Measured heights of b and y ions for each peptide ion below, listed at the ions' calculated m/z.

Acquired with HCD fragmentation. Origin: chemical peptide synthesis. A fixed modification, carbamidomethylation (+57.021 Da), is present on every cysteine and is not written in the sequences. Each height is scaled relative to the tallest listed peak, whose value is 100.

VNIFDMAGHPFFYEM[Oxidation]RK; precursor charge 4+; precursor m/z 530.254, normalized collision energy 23
214.119=77 (b2)
225.628=1 (y3++)
327.203=14 (b3)
443.213=3 (y10+++)
466.892=7 (y11+++)
510.572=17 (y12+++)
548.915=71 (y13+++)
567.276=15 (y8++)
597.938=100 (y14+++)
635.632=95 (y15+++)
664.316=27 (y10++)
673.647=31 (y16+++)
699.835=37 (y11++)
742.355=3 (y5)
765.355=30 (y12++)
791.376=2 (b7)
822.869=70 (y13++)
896.403=63 (y14++)
1133.545=3 (y8)

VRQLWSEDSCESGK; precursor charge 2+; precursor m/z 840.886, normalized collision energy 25
147.113=22 (y1)
204.134=34 (y2)
256.177=25 (b2)
291.166=99 (y3)
667.272=100 (y6)
683.399=38 (b5)
899.473=23 (b7)
998.373=23 (y9)
1014.500=84 (b8)
1184.452=27 (y10)
1390.606=50 (b11)
1425.595=19 (y12)
1534.659=21 (b13)

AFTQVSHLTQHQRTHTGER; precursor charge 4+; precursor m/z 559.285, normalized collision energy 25
219.113=11 (b2)
320.160=2 (b3)
534.273=3 (y13+++)
561.282=4 (y9++)
563.284=12 (y14+++)
596.307=11 (y15+++)
625.311=2 (y10++)
625.319=2 (b16+++)
625.817=5 (b11++)
638.993=17 (y16+++)
672.675=100 (y17+++)
675.835=3 (y11++)
721.698=10 (y18+++)
732.377=3 (y12++)
800.906=1 (y13++)
844.422=3 (y14++)
893.956=3 (y15++)

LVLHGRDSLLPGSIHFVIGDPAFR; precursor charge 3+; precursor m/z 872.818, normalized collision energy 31
175.119=7 (y1)
213.160=2 (b2)
439.746=2 (b8++)
463.303=2 (b4)
490.277=100 (y4)
496.288=4 (b9++)
552.830=10 (b10++)
579.806=15 (y10++)
605.304=2 (y5)
636.348=2 (y11++)
662.326=12 (y6)
673.383=8 (b13++)
729.925=6 (b14++)
756.902=9 (y14++)
775.410=18 (y7)
791.452=3 (b7)
798.454=28 (b15++)
871.989=18 (b16++)
874.478=24 (y8)
913.502=2 (y17++)
921.523=14 (b17++)
978.065=3 (b18++)
991.568=7 (b9)
1021.547=26 (y9)
1064.089=23 (b20++)
1077.576=6 (y20++)
1104.652=26 (b10)
1158.605=8 (y10)
1258.727=2 (b12)
1345.759=3 (b13)
1458.843=14 (b14)
1512.796=4 (y14)

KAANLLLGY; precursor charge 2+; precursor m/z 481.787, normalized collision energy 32
182.081=100 (y1)
200.139=1 (b2)
239.103=51 (y2)
271.176=2 (b3)
306.197=2 (b6++)
352.187=5 (y3)
362.739=1 (b7++)
385.219=5 (b4)
391.250=1 (b8++)
465.271=1 (y4)
498.303=29 (b5)
611.388=35 (b6)
724.472=14 (b7)
781.493=26 (b8)

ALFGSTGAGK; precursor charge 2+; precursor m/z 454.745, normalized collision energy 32
147.113=28 (y1)
185.128=42 (b2)
204.134=14 (y2)
275.171=6 (y3)
332.193=17 (y4)
332.197=17 (b3)
362.685=17 (y8++)
419.227=3 (y9++)
433.241=13 (y5)
476.250=5 (b5)
520.273=25 (y6)
577.294=78 (y7)
577.298=78 (b6)
724.362=100 (y8)
837.446=3 (y9)

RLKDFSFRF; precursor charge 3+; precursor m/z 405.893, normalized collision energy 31
166.086=10 (y1)
257.161=26 (b4++)
270.192=24 (b2)
322.187=19 (y2)
330.695=4 (b5++)
398.287=21 (b3)
469.256=33 (y3)
513.314=34 (b4)
556.288=100 (y4)
703.356=28 (y5)
818.383=11 (y6)
946.478=2 (y7)